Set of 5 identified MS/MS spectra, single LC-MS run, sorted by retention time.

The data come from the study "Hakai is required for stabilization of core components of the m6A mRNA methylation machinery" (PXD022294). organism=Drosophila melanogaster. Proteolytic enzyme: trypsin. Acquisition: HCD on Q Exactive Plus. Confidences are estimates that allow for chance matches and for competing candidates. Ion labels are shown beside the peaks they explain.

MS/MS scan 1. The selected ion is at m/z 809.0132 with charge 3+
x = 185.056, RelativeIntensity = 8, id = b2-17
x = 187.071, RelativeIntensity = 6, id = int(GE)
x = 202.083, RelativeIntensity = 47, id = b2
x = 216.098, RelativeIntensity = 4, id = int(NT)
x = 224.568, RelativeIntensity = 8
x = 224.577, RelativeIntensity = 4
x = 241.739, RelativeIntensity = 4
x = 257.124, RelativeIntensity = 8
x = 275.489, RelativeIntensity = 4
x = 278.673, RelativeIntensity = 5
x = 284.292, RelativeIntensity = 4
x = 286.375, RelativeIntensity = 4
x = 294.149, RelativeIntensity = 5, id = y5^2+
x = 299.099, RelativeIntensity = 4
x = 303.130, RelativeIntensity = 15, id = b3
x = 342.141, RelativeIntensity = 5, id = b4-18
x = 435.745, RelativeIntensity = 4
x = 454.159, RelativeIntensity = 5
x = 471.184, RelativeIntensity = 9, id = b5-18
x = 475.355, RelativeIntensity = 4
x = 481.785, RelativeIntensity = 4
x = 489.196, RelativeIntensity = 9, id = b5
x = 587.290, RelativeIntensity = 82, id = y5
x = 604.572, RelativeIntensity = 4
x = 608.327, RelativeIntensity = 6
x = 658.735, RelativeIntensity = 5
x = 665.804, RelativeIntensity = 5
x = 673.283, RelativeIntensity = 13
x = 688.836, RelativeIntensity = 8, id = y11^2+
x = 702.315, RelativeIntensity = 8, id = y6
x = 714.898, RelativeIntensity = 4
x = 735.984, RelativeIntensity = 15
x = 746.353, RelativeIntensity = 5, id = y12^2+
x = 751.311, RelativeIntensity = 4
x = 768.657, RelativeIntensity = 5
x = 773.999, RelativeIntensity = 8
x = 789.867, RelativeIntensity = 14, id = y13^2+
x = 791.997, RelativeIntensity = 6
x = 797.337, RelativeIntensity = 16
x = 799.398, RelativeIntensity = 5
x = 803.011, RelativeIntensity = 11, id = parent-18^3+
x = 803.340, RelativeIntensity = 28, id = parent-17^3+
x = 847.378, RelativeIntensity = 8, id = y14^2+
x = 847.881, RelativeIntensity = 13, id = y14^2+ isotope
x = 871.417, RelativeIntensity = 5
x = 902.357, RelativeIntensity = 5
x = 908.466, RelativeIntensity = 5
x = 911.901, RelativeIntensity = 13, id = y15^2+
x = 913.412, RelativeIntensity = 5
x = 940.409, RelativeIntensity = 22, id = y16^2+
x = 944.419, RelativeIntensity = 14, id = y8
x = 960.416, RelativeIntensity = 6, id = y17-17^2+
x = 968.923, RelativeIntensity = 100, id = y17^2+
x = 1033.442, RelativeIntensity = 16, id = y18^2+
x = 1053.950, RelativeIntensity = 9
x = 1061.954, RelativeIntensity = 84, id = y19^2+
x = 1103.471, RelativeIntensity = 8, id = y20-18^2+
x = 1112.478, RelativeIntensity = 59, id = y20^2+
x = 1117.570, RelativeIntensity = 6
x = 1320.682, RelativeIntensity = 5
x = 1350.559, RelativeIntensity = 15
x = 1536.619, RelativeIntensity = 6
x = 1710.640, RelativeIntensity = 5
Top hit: SNTGEGGEDSDRYLNQDPNNSR (very high, 99%)
Mods: none; Calculated monoisotopic mass: 2424.0174 Da

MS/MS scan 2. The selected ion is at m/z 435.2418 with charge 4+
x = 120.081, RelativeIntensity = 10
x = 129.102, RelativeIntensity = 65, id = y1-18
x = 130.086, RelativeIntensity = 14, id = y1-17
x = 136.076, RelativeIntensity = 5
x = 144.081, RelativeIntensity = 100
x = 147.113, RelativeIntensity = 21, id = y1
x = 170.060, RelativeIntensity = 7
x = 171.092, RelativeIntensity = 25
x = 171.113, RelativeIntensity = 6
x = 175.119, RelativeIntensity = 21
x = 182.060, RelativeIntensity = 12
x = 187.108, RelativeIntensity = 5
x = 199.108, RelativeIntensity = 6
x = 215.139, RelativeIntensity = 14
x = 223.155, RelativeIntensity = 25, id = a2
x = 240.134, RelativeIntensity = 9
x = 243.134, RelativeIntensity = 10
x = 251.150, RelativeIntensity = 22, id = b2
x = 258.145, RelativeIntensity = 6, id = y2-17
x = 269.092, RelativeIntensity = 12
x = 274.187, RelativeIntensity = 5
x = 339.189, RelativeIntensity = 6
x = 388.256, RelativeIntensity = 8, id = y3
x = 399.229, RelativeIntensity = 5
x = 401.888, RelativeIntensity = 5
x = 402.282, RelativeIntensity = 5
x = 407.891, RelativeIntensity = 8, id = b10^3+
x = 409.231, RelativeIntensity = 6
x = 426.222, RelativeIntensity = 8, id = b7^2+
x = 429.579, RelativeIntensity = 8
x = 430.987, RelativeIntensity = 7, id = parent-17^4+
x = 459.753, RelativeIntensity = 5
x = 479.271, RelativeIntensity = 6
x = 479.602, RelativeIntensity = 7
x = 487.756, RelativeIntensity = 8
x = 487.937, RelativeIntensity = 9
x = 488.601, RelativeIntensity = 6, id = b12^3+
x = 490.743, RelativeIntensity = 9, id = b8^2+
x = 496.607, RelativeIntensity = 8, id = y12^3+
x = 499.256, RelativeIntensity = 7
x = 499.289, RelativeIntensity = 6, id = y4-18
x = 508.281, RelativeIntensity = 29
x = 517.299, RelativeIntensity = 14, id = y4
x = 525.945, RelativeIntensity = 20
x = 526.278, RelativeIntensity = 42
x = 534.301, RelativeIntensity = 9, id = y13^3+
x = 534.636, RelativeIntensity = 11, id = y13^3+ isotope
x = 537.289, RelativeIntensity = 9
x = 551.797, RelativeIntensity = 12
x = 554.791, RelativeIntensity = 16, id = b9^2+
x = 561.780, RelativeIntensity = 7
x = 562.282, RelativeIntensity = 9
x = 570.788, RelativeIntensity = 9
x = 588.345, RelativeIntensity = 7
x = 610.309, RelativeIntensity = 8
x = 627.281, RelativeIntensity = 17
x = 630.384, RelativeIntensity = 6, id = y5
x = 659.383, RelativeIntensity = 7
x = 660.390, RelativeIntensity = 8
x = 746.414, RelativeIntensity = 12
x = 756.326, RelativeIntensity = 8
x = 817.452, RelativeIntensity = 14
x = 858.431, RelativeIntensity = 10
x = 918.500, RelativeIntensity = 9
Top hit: HISVREEEKLELQK (very high, 99%)
Mods: none; Calculated monoisotopic mass: 1736.9421 Da

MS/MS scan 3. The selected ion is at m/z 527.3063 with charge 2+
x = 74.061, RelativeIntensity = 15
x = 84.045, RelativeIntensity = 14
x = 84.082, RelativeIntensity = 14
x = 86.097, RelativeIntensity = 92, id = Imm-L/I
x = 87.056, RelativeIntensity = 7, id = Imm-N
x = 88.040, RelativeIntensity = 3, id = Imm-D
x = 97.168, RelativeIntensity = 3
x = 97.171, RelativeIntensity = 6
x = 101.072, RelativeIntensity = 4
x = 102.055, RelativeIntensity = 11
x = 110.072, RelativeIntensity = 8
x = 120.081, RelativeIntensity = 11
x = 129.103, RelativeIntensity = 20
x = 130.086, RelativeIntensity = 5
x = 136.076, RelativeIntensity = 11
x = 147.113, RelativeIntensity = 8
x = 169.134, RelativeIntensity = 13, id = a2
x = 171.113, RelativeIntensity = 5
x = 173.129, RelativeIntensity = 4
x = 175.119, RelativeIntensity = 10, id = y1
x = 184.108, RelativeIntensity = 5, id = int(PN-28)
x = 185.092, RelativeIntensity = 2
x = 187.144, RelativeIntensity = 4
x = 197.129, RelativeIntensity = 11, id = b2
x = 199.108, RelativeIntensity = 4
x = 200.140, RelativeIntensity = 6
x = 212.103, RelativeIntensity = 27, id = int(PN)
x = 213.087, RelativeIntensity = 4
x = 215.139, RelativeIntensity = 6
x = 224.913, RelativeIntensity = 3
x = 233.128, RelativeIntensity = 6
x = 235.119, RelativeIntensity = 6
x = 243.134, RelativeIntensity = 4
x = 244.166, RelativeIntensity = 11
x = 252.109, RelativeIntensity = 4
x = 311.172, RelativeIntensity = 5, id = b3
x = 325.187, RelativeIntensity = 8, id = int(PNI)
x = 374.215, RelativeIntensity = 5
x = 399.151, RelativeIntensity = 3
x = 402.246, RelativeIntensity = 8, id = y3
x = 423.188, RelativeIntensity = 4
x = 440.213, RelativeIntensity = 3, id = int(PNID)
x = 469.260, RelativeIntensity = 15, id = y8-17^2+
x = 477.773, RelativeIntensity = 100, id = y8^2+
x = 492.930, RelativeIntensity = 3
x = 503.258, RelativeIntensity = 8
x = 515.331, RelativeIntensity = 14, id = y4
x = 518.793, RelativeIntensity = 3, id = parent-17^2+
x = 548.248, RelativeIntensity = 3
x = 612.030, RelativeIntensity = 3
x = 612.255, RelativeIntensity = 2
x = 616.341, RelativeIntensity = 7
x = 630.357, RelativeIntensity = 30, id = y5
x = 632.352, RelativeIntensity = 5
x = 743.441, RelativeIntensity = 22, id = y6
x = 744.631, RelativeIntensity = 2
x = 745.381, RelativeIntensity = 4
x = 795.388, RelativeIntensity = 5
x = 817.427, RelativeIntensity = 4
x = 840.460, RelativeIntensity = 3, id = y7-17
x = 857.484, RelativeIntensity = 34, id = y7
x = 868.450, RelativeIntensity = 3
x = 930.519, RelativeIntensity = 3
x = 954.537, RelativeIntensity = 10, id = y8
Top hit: VPNIDINLR (very high, 99%)
Mods: none; Calculated monoisotopic mass: 1052.5978 Da
Likely also present: KKIQSELEDATIELEAQR [z=4] - 374.215 [y3] | 503.258 [y4] | 616.341 [y5] | 745.381 [y6]

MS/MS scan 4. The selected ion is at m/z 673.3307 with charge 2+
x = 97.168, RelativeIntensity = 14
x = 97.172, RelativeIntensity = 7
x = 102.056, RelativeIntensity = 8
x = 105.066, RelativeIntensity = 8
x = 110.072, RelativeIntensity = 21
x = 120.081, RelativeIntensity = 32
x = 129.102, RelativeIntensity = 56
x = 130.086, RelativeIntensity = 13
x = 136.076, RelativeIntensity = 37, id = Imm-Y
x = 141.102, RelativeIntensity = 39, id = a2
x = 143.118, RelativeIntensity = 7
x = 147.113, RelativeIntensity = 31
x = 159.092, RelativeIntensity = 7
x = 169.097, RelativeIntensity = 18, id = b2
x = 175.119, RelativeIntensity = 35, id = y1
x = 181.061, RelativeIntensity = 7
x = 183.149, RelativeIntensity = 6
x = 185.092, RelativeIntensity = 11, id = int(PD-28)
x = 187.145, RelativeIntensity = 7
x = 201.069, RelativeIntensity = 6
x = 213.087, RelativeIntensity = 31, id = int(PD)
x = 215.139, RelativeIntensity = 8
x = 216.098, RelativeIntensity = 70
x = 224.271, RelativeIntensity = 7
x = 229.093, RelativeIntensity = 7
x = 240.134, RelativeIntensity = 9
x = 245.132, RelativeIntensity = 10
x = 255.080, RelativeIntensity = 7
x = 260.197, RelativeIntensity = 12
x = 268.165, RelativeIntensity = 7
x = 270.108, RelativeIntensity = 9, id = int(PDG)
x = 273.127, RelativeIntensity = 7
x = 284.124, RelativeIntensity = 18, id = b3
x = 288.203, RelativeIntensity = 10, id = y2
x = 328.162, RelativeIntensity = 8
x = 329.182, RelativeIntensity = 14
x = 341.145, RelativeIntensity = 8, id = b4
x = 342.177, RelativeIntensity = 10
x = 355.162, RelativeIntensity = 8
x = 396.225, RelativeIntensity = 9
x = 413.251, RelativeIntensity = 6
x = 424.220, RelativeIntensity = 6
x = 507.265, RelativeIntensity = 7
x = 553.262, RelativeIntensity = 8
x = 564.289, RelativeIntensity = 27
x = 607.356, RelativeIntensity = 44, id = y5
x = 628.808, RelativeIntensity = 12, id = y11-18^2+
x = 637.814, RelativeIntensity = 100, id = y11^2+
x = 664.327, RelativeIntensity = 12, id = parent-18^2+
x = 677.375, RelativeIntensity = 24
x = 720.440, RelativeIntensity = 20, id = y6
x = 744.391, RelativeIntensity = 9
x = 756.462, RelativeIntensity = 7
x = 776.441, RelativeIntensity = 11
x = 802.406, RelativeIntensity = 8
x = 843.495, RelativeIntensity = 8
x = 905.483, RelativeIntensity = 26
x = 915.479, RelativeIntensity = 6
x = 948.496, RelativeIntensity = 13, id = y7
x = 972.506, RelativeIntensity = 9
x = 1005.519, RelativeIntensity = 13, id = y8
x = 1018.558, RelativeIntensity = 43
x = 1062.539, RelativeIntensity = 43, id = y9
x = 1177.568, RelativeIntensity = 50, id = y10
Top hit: APDGGC[Nethylmaleimide]IGYVIR (very high, 99%)
Mods: N-ethylmaleimide on C6; Calculated monoisotopic mass: 1344.6496 Da
Likely also present: VGGNIEVLGFNAR [z=2] - 328.162 [b4] | 507.265 [y4] | 564.289 [y5] | 677.375 [y6] | 776.441 [y7] | 905.483 [y8]

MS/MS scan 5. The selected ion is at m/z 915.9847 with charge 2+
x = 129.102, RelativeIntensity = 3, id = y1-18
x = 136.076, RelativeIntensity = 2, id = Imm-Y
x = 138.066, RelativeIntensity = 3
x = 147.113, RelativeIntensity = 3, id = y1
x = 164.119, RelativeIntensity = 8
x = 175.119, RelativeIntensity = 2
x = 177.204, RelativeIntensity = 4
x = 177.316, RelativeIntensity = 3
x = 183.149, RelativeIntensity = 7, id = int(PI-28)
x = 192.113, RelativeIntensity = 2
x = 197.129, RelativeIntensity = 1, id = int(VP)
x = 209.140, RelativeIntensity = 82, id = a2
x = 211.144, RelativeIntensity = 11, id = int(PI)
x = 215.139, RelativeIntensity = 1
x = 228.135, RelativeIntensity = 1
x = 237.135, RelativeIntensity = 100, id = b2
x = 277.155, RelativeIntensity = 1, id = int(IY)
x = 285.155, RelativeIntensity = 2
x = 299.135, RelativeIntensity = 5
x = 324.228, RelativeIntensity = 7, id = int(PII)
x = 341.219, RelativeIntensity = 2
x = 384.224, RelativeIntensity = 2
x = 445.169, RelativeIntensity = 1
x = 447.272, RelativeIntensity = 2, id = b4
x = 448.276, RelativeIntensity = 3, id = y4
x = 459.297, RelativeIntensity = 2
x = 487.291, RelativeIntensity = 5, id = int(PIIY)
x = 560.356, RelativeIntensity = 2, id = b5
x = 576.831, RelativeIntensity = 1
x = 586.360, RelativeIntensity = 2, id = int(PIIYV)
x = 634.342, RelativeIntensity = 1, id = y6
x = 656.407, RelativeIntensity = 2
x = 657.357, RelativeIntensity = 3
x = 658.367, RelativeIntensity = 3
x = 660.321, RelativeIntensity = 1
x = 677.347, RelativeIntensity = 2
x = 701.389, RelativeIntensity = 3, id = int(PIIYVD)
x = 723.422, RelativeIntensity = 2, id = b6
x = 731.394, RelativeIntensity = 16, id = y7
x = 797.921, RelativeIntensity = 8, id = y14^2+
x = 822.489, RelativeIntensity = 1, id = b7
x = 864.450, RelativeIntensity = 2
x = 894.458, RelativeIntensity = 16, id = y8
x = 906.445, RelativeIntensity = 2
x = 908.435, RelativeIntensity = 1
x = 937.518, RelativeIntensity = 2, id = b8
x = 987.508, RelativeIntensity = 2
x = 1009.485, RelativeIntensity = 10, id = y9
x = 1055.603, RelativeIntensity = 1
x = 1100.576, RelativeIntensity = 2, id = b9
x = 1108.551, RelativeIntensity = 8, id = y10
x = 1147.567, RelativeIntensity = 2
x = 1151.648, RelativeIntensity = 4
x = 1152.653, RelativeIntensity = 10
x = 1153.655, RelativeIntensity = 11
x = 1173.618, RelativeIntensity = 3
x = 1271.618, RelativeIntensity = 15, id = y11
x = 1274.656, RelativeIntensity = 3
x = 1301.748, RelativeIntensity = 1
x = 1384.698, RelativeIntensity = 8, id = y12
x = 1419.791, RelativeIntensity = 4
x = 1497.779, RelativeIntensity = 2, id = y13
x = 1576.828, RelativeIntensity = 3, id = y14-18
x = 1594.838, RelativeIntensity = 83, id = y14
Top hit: HVPIIYVDYPGETSLK (very high, 99%)
Mods: none; Calculated monoisotopic mass: 1829.9564 Da